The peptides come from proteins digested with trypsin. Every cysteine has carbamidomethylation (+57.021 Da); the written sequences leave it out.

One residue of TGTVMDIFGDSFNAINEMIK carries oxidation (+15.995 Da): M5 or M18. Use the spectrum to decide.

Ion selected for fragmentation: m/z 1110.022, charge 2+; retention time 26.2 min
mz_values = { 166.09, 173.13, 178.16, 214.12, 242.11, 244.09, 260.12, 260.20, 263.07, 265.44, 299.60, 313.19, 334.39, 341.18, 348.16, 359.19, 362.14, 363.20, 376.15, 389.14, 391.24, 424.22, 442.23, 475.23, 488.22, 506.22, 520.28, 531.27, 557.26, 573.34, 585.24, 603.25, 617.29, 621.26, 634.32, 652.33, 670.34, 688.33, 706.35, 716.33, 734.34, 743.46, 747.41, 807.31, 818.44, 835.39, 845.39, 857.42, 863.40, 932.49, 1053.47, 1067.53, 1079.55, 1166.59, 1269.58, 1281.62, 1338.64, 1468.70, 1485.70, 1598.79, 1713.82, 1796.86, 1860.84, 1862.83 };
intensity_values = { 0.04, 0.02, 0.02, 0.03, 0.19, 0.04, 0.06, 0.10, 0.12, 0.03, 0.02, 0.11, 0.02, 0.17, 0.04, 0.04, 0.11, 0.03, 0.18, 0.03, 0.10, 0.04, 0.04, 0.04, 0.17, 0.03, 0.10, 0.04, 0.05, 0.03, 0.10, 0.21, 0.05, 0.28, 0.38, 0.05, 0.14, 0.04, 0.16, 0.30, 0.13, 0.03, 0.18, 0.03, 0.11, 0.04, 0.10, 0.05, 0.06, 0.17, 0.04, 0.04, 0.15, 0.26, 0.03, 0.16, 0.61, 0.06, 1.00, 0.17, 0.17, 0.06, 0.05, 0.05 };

Putting the modification on M5 matches y5 at 634.32, y12 at 1338.64 and y13 at 1485.70; putting it on M18 does not. It is on M5, making the peptide TGTVM[Oxidation]DIFGDSFNAINEMIK.

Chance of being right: 0.99
Peaks accounted for: 242.11 (b3-H2O), 244.09 (NE internal), 260.12 (b3), 260.20 (y2), 263.07 (M[Oxidation]D internal), 341.18 (b4-H2O), 348.16 (TVM[Oxidation] internal), 359.19 (b4), 362.14 (VM[Oxidation]D internal), 376.15 (M[Oxidation]DI internal), 391.24 (y3), 442.23 (b5-CH4SO), 475.23 (VM[Oxidation]DI internal), 488.22 (b5-H2O), 506.22 (b5), 520.28 (y4), 557.26 (b6-CH4SO), 603.25 (b6-H2O), 617.29 (y5-NH3), 621.26 (b6), 634.32 (y5), 670.34 (b7-CH4SO), 706.35 (a7), 716.33 (b7-H2O), 734.34 (b7), 747.41 (y6), 818.44 (y7), 857.42 (y15++), 863.40 (b8-H2O), 932.49 (y8), 1053.47 (b10), 1079.55 (y9), 1166.59 (y10), 1281.62 (y11), 1338.64 (y12), 1468.70 (y13-NH3), 1485.70 (y13), 1598.79 (y14), 1713.82 (y15), 1796.86 (y16-CH4SO), 1860.84 (y16)